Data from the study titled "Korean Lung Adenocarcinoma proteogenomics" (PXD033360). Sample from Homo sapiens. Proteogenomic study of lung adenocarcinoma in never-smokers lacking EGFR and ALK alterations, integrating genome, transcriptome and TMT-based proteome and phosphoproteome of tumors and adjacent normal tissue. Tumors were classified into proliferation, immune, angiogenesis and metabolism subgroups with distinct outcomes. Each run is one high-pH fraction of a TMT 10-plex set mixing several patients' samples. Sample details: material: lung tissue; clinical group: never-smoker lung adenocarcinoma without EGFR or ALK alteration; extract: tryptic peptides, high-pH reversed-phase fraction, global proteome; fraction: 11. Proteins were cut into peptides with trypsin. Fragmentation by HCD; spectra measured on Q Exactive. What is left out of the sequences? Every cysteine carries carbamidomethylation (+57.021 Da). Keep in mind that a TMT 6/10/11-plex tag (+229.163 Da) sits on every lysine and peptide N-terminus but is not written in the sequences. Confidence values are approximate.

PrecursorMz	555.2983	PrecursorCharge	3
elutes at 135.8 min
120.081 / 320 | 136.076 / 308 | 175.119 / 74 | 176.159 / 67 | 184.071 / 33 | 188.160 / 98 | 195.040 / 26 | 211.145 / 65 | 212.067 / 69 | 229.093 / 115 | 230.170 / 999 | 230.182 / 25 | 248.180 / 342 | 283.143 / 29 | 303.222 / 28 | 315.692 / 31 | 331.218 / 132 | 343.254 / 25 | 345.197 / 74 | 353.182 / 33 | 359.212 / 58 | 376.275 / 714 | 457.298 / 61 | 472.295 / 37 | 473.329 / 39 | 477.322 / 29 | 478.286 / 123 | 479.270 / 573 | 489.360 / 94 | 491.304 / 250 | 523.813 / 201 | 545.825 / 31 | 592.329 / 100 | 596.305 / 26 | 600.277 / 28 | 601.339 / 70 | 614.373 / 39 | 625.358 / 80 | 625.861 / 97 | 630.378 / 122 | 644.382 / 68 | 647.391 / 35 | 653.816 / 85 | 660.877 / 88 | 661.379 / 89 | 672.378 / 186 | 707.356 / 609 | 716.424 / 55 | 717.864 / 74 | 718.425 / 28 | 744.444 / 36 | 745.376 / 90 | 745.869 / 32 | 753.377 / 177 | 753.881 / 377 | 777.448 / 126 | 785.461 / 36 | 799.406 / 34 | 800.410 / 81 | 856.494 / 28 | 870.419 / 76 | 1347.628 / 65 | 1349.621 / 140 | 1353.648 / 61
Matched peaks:
376.275 → y1
491.304 → y2
479.270 → y5(2+)
331.218 → b1
478.286 → b2
592.329 → b3
707.356 → b4
870.419 → b5
630.378 → y3-NH3
315.692 → y3-NH3(2+)
777.448 → y4-NH3
303.222 → a1
120.081 → immonium F
136.076 → immonium Y
230.170 → tag ion
Putative peptide: TFNDYFRDK
Estimated confidence: 99%
Other contenders: nothing close
Elemental formula: C71[13C]8H116N16[15N]2O21; Precursor mass error: -2.4 ppm; Cleavages seen: 7 of 8; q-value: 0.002; Source protein: Alpha-mannosidase 2 (MAN2A1, Q16706); Position in protein: 183-191; Species: Homo sapiens; Measured neutral mass: 1662.873 Da; Order not shown by the fragments: F6-R7